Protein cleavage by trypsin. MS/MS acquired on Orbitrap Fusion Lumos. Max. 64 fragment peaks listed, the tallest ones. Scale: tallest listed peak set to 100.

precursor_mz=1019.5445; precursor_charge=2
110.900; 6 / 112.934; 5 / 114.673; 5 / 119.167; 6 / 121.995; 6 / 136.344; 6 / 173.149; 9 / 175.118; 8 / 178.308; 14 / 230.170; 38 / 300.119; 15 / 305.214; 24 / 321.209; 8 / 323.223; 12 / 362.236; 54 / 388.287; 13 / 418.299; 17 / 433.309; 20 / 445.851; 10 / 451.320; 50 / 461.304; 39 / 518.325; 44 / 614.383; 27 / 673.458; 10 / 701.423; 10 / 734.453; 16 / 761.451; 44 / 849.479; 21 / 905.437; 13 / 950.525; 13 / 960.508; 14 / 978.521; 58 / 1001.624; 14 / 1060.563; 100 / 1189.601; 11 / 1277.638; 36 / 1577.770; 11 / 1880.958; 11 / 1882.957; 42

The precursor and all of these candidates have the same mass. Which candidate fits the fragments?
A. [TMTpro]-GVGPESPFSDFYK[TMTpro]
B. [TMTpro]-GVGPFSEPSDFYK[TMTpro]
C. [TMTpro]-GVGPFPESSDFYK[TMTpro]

B. Matched fragment ions of the b and y series: 8 for A, 12 for B and 8 for C.

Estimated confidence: 99%
Annotated peaks: 300.119 is internal-PSD; 305.214 is cleaved tag; 362.236 is b1; 433.309 is a2; 451.320 is y1; 461.304 is b2; 518.325 is b3; 614.383 is y2; 761.451 is y3; 849.479 is b6; 950.525 is a7; 960.508 is b7-H2O; 978.521 is b7; 1060.563 is y6; 1189.601 is y7; 1277.638 is b10; 1577.770 is y11